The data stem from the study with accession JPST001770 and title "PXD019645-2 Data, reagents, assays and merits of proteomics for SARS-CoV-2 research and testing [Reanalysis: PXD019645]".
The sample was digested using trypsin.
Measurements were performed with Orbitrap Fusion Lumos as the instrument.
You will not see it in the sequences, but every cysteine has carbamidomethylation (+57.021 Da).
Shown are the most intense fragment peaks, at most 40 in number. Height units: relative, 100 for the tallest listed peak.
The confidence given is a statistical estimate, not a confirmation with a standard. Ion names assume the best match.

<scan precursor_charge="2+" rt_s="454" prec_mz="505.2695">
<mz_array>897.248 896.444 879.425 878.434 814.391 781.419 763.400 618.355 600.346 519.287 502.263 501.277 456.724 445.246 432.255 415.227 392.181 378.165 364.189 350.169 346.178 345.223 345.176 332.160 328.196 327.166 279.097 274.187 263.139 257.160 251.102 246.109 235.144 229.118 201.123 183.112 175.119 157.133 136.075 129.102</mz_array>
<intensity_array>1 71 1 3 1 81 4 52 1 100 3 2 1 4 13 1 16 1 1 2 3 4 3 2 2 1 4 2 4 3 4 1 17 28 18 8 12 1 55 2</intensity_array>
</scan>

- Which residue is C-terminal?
  R, that is, arginine.

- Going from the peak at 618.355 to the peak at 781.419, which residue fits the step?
  With a residue mass of 163.063, tyrosine (Y) matches the gap of 163.064.

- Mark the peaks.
  136.075: Y immonium, 175.119: y1, 201.123: a2, 229.118: b2, 235.144: int(YV-CO), 246.109: int(SSA), 251.102: int(DY-CO), 257.160: y2-NH3, 263.139: int(YV), 274.187: y2, 279.097: int(DY), 328.196: y3-NH3, 332.160: int(YVS-H2O), 345.176: int(VSSA), 345.223: y3, 350.169: int(YVS), 364.189: a3, 378.165: int(DYV), 392.181: b3, 415.227: y4-NH3, 432.255: y4, 501.277: y5-H2O, 502.263: y5-NH3, 519.287: y5, 600.346: y6-H2O, 618.355: y6, 763.400: y7-H2O, 781.419: y7, 878.434: y8-H2O, 879.425: y8-NH3, 896.444: y8

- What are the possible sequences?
  IDYVSSAVR [high]

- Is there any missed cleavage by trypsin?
  No missed sites.

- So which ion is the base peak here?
  The peak at m/z 519.287 is y5: the last 5 residues (SSAVR), charge 1+.